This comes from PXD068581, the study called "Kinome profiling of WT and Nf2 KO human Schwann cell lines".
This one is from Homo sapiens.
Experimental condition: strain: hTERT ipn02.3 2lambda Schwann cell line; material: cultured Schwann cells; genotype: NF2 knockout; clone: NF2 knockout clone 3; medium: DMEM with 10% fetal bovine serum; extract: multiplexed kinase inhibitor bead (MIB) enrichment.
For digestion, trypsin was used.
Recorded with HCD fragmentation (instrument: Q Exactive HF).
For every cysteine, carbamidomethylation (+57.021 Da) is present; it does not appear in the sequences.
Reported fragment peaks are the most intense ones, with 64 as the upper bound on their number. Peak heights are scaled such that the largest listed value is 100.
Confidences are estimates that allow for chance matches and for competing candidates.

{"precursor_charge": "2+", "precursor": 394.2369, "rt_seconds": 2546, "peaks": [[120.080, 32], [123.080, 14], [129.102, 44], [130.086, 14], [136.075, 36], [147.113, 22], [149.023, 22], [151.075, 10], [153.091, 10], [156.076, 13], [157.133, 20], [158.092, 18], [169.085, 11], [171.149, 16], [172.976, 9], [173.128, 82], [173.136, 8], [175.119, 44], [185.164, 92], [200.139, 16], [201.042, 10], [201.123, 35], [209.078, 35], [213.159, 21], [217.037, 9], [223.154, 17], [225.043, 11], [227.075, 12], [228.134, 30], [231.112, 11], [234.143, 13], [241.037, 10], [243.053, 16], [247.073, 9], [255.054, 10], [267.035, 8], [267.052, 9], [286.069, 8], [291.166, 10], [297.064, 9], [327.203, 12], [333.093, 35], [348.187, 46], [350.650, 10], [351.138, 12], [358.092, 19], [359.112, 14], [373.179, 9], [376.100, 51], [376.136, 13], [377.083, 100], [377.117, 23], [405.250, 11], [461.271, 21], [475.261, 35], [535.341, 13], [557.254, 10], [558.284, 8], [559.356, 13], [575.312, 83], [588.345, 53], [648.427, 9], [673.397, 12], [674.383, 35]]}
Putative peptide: LVNLGGSK (confident)
Modifications: none
Elemental formula: C34H62N10O11
Theoretical neutral mass: 786.4600 Da
Explained intensity: 31%
Backbone bonds with an ion: 7 of 7
Source protein: Keratin, type II cytoskeletal 1 (KRT1, P04264)
Residues: 67-74
Taxon: Homo sapiens
Precursor neutral mass: 786.459 Da
Residues whose order the peaks leave open: none
Fragment assignments:
147.113 → y(1)
234.143 → y(2)
291.166 → y(3)
348.187 → y(4)
461.271 → y(5)
575.312 → y(6)
674.383 → y(7)
213.159 → b(2)
327.203 → b(3)
129.102 → y(1)-H2O
130.086 → y(1)-NH3
558.284 → y(6)-NH3
185.164 → a(2)
228.134 → int(LGG)